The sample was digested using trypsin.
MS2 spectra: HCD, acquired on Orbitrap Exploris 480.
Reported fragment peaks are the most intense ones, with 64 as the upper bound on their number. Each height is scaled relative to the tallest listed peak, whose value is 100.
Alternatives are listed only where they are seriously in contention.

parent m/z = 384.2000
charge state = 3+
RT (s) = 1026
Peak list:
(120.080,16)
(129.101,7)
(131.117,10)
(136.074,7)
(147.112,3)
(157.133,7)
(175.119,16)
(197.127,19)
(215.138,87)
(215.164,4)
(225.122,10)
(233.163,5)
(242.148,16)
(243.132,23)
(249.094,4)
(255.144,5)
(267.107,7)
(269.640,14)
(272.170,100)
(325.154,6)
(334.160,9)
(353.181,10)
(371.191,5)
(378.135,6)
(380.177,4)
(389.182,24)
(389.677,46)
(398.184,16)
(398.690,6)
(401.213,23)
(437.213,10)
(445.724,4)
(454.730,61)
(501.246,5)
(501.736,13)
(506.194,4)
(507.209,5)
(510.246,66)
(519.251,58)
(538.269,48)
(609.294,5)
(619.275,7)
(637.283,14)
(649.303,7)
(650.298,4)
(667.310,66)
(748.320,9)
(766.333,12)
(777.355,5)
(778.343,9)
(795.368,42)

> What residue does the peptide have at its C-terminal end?
R = arginine.

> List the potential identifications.
IELQEHEPR
Estimated probability: 99%

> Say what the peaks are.
y1 at 175.119, y2 at 272.170, y3 at 401.213, y4 at 538.269, y4(2+) at 269.640, y5 at 667.310, y5(2+) at 334.160, y6 at 795.368, y6(2+) at 398.184, y7(2+) at 454.730, y8(2+) at 519.251, b2 at 243.132, y2-17 at 255.144, y5-18 at 649.303, y5-18(2+) at 325.154, y6-18 at 777.355, y6-17 at 778.343, y6-18(2+) at 389.182, y6-17(2+) at 389.677, y7-18(2+) at 445.724, y8-18(2+) at 510.246, b2-18 at 225.122, a2 at 215.138, int LQ at 242.148, int EH at 267.107, int ELQ-18 at 353.181, int ELQ at 371.191

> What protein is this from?
Small RNA 2'-O-methyltransferase (henn-1, P34283), residues 357 to 365.